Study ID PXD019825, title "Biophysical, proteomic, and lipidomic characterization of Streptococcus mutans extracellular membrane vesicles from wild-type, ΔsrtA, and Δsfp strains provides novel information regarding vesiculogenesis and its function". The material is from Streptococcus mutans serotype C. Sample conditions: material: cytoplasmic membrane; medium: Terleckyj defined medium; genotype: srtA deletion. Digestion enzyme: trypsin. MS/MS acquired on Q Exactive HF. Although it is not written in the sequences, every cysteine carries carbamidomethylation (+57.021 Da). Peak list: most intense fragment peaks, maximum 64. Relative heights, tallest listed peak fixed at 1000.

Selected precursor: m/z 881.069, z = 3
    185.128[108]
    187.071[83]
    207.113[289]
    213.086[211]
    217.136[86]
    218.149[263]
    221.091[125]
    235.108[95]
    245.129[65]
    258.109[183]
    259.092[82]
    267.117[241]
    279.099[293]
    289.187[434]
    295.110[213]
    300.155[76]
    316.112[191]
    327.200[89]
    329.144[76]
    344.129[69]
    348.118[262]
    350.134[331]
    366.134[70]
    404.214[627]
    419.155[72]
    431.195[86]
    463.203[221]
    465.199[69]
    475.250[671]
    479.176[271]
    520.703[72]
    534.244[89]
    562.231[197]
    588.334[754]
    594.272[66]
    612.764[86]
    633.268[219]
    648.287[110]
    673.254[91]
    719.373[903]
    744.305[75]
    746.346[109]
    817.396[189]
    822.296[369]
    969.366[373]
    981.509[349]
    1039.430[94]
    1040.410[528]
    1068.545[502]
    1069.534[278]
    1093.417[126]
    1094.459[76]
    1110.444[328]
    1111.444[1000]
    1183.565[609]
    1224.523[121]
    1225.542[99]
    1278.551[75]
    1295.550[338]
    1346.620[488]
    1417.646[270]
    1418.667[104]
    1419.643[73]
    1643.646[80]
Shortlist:
1) YGEEPN(+0.98)MFAALAYDSVYMIADAAK [strong]
Backbone bonds with an ion: 18 of 23
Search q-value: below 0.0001
Measured neutral mass: 2640.185 Da
Assigned peaks: internal AL 185.128; internal GE 187.071; internal AY-CO 207.113; internal PN(+0.98) 213.086; y2 218.149; b2 221.091; internal AY 235.108; internal ADA 258.109; internal EE 259.092; internal YM-CO 267.117; internal YD 279.099; y3 289.187; internal YM 295.110; internal IAD 300.155; internal GEE 316.112; internal AALA 327.200; internal ADAA 329.144; internal PN(+0.98)M 344.129; b3 350.134; y4 404.214; internal MIAD 431.195; internal YDSV 465.199; y5 475.250; b4 479.176; internal PN(+0.98)MFA 562.231; y6 588.334; internal PN(+0.98)MFAA 633.268; y7 719.373; b7 822.296; b8 969.366; y9 981.509; b9 1040.410; y10 1068.545; b10-H2O 1093.417; b10 1111.444; y11 1183.565; b11 1224.523; b12 1295.550; y12 1346.620; b15-NH3 1643.646